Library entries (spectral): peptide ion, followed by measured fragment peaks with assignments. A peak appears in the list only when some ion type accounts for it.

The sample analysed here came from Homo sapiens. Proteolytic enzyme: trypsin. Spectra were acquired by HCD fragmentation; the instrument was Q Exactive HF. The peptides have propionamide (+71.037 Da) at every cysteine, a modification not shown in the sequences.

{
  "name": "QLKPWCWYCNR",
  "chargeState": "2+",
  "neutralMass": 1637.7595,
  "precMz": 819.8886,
  "mz": [136.08, 175.12, 214.16, 224.14, 242.15, 242.19, 284.14, 352.24, 458.19, 463.21, 626.27, 635.27, 699.32, 810.88, 811.38, 812.35, 986.40, 1172.47, 1252.51, 1269.53, 1397.62],
  "i": [7.9, 9.0, 16.1, 12.8, 6.8, 2.2, 3.5, 7.8, 2.7, 3.9, 5.4, 8.1, 15.5, 19.5, 29.5, 9.1, 15.1, 8.3, 3.8, 100.0, 6.8],
  "label": ["imm. Y", "y1", "a2", "b2-H2O", "b2", "int(LK)", "int(PW)", "b3-H2O", "int(PWC)", "y3", "y4", "y8^2", "y9^2", "parent-H2O^2", "parent-NH3^2", "y5", "y6", "y7", "y8-NH3", "y8", "y9"]
}
How sure: firm, 99%